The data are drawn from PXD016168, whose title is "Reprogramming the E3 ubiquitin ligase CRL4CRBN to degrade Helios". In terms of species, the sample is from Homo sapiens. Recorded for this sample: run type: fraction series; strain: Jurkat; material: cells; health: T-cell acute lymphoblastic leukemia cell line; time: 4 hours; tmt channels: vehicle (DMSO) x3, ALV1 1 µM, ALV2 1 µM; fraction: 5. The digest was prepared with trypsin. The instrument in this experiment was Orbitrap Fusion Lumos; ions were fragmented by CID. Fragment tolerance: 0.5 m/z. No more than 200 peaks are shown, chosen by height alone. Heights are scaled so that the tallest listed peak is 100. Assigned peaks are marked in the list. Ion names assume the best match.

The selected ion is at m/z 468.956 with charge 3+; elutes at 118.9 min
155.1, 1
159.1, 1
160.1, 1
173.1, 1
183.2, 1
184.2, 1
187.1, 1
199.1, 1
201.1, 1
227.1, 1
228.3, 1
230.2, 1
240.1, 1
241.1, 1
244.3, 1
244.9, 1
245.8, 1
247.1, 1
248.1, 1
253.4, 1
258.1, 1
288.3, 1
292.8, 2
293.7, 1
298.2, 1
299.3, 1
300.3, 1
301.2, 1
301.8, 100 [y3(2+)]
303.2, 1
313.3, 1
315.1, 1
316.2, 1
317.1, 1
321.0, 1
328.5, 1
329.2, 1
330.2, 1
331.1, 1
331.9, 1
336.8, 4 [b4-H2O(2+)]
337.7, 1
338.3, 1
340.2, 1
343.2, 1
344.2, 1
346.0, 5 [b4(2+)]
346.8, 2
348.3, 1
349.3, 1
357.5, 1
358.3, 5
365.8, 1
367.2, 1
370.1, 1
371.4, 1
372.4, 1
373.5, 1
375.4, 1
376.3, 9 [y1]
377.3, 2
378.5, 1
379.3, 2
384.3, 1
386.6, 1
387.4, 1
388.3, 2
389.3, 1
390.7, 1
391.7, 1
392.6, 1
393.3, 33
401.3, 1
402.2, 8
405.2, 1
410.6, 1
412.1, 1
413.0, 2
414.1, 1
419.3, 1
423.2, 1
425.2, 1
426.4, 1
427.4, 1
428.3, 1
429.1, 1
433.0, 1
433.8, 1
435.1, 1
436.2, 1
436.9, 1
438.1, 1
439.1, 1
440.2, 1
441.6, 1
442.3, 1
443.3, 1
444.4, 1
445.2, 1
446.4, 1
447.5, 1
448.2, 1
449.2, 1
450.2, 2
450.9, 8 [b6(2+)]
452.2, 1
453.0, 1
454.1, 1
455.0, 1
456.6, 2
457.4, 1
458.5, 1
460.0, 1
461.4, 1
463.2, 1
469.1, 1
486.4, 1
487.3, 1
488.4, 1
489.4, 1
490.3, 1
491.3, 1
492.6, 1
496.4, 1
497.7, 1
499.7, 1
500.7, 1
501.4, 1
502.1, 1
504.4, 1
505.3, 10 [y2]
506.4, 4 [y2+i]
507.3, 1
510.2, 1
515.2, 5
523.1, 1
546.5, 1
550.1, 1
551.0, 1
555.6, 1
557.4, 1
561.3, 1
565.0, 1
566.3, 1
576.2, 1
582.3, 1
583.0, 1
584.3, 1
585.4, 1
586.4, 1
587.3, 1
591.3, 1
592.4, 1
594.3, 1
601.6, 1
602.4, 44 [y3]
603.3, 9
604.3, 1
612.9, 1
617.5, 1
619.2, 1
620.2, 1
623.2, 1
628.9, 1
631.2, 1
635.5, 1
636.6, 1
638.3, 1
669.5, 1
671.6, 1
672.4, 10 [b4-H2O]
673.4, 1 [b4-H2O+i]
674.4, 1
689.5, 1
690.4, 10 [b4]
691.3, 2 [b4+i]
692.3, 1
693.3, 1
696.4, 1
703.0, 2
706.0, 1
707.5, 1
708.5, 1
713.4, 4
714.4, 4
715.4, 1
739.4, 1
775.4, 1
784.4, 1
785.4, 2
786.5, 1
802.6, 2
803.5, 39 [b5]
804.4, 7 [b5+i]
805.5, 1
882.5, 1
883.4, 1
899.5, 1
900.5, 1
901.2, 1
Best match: (tmt)-M(ox)LLSLPEK(tmt)
How sure: 0.99
Mods: a TMT 6/10/11-plex tag on the N-terminus, oxidation on M1 and a TMT 6/10/11-plex tag on K8
Monoisotopic mass: 1403.8464 Da
Matched intensity: 66%
Bonds covered: 4 of 7
Protein match: Cell cycle and apoptosis regulator protein 2 (CCAR2, Q8N163)
Measured neutral mass: 1403.846 Da
Order not shown by the fragments: M1-S4